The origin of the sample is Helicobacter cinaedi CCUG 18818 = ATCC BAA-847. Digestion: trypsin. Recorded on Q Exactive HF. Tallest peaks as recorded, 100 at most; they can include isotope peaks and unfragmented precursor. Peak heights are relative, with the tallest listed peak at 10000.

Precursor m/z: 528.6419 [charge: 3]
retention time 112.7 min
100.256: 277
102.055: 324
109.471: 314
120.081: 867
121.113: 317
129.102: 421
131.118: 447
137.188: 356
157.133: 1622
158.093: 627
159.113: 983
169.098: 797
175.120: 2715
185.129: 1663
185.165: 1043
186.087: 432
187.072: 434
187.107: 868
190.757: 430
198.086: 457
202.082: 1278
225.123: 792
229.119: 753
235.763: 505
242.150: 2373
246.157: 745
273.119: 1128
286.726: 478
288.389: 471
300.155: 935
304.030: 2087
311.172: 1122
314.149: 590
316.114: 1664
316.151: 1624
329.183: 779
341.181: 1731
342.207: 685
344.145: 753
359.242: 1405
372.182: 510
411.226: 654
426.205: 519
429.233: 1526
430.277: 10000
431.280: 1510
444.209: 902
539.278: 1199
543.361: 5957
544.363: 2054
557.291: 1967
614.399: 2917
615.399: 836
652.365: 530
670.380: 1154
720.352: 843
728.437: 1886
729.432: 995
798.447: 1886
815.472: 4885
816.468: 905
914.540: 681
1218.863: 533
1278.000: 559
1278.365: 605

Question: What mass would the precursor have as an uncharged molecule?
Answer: The expression (m/z − 1.00728) × 3 evaluates to 1582.904 Da.

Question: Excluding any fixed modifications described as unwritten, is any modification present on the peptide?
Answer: No modifications to list.

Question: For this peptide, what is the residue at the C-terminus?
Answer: R, arginine.

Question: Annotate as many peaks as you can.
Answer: y1 = 175.12, y2 = 246.16, y3 = 359.24, y4 = 430.28, y5 = 543.36, y6 = 614.40, y7 = 728.44, y8 = 815.47, y9 = 914.54, b2 = 242.15, b3 = 329.18, b5 = 557.29, b6 = 670.38, y1-NH3 = 158.09, y8-NH3 = 798.45, b2-NH3 = 225.12, b3-H2O = 311.17, b4-NH3 = 411.23, b5-H2O = 539.28, b6-H2O = 652.37, AI-CO internal = 157.13, SV-CO internal = 159.11, SV-H2O internal = 169.10, AI internal = 185.13, NA internal = 186.09, SV internal = 187.11, SN internal = 202.08, VE internal = 229.12, SNA internal = 273.12, SVE internal = 316.15, SVEI internal = 429.23, QSVE internal = 444.21, imm(E) = 102.06, y4 M+1 = 431.28, y5 M+1 = 544.36, y6 M+1 = 615.40, y8 M+1 = 816.47

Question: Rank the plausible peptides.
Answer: IQSVEIVSNAIALAR, probability 0.99